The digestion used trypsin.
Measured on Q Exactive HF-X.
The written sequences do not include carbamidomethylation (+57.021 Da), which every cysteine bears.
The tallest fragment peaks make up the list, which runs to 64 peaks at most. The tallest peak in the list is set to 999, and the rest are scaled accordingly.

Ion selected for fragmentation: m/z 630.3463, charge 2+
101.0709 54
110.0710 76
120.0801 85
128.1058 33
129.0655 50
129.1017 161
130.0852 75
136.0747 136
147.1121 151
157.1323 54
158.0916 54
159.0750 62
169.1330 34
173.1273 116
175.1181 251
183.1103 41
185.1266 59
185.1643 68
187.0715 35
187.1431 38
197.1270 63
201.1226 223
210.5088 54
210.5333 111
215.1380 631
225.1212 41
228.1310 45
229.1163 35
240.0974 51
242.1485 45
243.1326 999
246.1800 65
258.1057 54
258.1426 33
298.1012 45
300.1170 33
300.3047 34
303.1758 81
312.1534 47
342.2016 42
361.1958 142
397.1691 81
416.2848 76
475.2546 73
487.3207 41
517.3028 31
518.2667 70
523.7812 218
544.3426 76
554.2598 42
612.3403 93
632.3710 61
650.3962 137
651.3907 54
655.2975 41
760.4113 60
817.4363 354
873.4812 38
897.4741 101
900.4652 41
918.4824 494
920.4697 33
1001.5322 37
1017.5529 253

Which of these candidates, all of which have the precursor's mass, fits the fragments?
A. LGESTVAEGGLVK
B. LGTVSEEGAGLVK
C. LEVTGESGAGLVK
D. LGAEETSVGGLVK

C. In terms of matched b and y ions, the counts are 3 for A, 5 for B, 11 for C and 4 for D.

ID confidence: 99%
Peak labels:
147.1121  y1+ +K
246.1800  y2+ +V
416.2848  y4+ +GL
487.3207  y5+ +A
544.3426  y6+ +G
760.4113  y8+ +ES
817.4363  y9+ +G
918.4824  y10+ +T
1017.5529  y11+ +V
243.1326  b2+ +LE
342.2016  b3+ +V
129.1017  y1-H2O+
130.0852  y1-NH3+
225.1212  b2-H2O+
215.1380  a2+
101.0709  internal-GA-CO
129.0655  internal-GA
159.0750  internal-TG
173.1273  internal-VT-CO
183.1103  internal-VT-H2O
187.0715  internal-GE
201.1226  internal-VT
229.1163  internal-EV
242.1485  internal-AGL
258.1426  internal-VTG